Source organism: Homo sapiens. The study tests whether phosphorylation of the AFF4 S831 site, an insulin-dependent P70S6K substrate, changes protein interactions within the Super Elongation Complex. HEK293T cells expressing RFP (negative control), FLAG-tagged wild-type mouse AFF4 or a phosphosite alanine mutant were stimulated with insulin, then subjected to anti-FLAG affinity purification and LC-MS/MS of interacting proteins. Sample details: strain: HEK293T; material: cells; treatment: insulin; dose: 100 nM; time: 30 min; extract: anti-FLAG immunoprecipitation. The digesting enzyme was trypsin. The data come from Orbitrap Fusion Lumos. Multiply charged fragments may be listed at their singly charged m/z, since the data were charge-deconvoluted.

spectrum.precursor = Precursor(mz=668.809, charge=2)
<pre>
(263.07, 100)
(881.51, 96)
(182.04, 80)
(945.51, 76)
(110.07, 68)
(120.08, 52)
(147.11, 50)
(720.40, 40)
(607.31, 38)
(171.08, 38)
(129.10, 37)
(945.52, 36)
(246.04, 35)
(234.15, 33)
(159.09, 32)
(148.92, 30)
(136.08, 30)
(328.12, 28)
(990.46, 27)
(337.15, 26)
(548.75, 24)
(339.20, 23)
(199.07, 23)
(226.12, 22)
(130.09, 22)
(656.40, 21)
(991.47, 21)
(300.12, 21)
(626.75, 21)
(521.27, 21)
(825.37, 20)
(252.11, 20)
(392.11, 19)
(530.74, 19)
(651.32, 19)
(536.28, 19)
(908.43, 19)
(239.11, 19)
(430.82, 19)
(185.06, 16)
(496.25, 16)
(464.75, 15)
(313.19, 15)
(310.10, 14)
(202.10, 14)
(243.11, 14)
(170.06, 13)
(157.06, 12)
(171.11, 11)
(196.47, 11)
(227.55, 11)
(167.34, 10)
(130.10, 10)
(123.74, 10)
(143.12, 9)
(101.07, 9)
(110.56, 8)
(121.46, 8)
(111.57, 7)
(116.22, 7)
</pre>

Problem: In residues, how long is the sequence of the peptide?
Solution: 11 residues long.

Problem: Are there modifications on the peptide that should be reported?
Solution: Yes, oxidation on M2 and oxidation on M9.

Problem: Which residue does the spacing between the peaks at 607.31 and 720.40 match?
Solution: The step is 113.09; leucine or isoleucine (L/I) has residue mass 113.08 and matches it.

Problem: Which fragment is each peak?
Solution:
  147.11 y1 +K
  536.28 y4 +EM[Oxidation]I
  607.31 y5 +A
  720.40 y6 +L
  945.51 y8 +PQ
  263.07 b2 +DM[Oxidation]
  392.11 b3 +E
  129.10 y1-H2O
  130.09 y1-NH3
  656.40 y6-CH4SO
  881.51 y8-CH4SO
  464.75 y8-NH3²⁺
  199.07 b2-CH4SO
  328.12 b3-CH4SO
  313.19 internal-QLA
  339.20 internal-PQL
  101.07 immonium Q

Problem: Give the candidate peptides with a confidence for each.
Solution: DM[Oxidation]EPQLAEM[Oxidation]IK (99%)

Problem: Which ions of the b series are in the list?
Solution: b2 and b3.

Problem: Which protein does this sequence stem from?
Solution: Nesprin-2 (SYNE2, Q8WXH0), residues 5793 to 5803.

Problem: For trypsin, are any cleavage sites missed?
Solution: None.

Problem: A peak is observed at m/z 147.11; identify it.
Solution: Identity of m/z 147.11: y1 - the last residue (K), charge 1+.